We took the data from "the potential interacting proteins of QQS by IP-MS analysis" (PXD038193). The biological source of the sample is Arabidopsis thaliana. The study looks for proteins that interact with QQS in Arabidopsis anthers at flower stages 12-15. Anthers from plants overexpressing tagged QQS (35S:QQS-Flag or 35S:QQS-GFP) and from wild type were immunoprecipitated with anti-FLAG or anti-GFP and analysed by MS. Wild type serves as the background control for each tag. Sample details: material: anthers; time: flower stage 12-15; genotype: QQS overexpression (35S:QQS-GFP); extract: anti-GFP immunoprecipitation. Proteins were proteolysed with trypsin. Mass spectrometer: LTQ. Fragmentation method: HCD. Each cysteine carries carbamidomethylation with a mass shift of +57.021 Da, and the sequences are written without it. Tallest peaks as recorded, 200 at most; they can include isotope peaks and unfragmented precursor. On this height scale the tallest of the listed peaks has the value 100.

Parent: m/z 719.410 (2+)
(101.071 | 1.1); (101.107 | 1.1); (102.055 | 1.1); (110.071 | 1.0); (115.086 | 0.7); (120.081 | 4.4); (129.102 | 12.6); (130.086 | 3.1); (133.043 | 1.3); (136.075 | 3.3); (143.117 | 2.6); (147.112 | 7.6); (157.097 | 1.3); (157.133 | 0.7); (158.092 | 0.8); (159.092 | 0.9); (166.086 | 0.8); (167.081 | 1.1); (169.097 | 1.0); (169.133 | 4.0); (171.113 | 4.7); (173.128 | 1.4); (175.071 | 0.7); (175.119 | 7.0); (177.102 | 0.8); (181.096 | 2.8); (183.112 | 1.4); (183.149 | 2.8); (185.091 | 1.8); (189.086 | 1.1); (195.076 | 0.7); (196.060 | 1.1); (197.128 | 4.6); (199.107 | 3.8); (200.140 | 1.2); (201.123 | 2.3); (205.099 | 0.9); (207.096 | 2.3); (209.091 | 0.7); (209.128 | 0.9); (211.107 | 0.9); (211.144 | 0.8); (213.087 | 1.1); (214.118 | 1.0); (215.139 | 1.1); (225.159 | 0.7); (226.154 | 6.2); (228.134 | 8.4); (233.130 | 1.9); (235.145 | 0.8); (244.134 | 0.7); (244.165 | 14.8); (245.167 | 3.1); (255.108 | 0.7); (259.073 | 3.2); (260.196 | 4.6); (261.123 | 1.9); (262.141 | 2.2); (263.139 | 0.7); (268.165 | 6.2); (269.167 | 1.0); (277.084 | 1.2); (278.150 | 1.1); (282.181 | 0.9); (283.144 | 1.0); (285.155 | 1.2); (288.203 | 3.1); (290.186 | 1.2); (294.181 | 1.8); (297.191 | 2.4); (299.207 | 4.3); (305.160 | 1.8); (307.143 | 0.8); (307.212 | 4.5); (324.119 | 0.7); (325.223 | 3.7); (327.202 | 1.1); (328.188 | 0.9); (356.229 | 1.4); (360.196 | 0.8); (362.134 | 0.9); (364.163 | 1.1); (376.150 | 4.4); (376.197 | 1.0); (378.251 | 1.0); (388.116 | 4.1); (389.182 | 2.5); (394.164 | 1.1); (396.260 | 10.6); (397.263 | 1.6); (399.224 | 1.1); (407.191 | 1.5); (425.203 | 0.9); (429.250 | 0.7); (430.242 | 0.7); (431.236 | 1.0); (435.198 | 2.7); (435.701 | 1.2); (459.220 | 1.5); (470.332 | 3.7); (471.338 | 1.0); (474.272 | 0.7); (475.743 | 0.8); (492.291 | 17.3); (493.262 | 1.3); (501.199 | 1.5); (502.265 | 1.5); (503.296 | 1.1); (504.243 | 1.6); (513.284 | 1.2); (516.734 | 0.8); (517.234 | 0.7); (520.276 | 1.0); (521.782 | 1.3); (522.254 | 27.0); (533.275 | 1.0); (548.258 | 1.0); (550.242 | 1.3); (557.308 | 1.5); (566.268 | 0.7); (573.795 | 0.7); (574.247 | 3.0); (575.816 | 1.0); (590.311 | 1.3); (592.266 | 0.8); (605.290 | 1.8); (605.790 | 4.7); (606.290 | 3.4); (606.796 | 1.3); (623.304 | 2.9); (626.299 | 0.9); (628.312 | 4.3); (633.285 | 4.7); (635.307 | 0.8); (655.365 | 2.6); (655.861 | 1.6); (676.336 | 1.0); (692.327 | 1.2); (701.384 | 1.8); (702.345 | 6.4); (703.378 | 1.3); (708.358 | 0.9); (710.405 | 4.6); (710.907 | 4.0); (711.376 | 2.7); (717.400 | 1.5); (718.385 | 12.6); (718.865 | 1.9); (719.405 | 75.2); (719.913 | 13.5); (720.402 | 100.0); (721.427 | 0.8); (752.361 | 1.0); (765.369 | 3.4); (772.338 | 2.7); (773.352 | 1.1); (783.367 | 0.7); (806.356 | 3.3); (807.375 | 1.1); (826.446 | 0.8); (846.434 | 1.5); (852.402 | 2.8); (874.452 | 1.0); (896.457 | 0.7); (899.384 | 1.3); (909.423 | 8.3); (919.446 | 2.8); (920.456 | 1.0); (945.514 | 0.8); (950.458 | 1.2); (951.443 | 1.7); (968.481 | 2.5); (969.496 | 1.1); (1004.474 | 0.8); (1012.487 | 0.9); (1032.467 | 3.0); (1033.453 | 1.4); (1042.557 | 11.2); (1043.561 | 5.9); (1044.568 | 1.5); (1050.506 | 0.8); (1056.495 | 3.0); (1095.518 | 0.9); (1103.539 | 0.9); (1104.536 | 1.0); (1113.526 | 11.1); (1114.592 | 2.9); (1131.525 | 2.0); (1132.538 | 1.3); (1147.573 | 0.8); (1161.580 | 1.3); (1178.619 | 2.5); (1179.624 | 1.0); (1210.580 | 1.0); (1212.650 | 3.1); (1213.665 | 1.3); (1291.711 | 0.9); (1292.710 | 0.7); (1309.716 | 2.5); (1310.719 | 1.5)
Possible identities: {"KPVAPVESCPILK": 0.99}
Mods: only the fixed ones; Calculated monoisotopic mass: 1436.8061 Da; Matched intensity: 31%; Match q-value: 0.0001; Species: Arabidopsis thaliana
Annotated peaks: 101.11 (a(1)) | 102.06 (imm. E) | 129.10 (y(1)-18) | 130.09 (y(1)-17) | 133.04 (imm. C(cam)) | 147.11 (y(1)) | 209.13 (b(2)-17) | 226.15 (b(2)) | 260.20 (y(2)) | 268.17 (internal PVA) | 269.17 (internal PVA iso1) | 307.21 (b(3)-18) | 325.22 (b(3)) | 378.25 (b(4)-18) | 396.26 (b(4)) | 397.26 (b(4) iso1) | 470.33 (y(4)) | 471.34 (y(4) iso1) | 475.74 (b(9)-18^2) | 521.78 (y(9)^2) | 533.28 (b(10)^2) | 655.37 (y(12)^2) | 655.86 (y(12)^2 iso1) | 710.41 (p-18^2) | 710.91 (p-18^2 iso1) | 717.40 (y(6)) | 719.41 (p^2) | 719.91 (p^2 iso1) | 721.43 (b(7)) | 846.43 (y(7)) | 968.48 (b(9)) | 1042.56 (y(9)) | 1043.56 (y(9) iso1) | 1044.57 (y(9) iso2) | 1178.62 (b(11)) | 1179.62 (b(11) iso1) | 1291.71 (b(12)) | 1292.71 (b(12) iso1) | 1309.72 (y(12)) | 1310.72 (y(12) iso1)